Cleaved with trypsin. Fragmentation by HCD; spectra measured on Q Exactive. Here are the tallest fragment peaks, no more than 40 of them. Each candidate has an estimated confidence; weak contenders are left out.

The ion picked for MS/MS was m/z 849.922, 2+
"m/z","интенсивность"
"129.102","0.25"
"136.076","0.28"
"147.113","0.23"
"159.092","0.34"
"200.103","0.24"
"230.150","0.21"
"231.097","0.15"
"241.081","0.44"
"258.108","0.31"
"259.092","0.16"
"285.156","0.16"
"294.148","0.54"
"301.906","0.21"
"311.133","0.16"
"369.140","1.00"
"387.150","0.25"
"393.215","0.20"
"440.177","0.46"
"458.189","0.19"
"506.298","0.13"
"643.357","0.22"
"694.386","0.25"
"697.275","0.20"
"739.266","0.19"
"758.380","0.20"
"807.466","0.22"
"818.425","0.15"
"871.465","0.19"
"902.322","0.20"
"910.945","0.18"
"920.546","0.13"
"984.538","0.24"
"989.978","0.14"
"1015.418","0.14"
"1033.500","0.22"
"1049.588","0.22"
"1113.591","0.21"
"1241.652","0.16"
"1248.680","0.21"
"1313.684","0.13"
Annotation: 129.102 (y1-18), 147.113 (y1), 200.103 (int(QA)), 230.150 (y2-64), 231.097 (a2), 241.081 (b2-18), 258.108 (int(EQ)), 259.092 (b2), 294.148 (y2), 369.140 (b3-18), 387.150 (b3), 393.215 (y3), 440.177 (b4-18), 458.189 (b4), 506.298 (y4), 643.357 (y5), 694.386 (y6-64), 697.275 (b6-18), 758.380 (y6), 807.466 (y7-64), 871.465 (y7), 920.546 (y8-64), 984.538 (y8), 1049.588 (y9-64), 1113.591 (y9), 1241.652 (y10)
Potential peptides:
1. EEQAQELIDHLVM(ox)K | 0.99
Mods: oxidation on M13
Formula: C72H119N19O26S
Theoretical neutral mass: 1697.8294 Da
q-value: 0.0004
Neutral mass: 1697.829 Da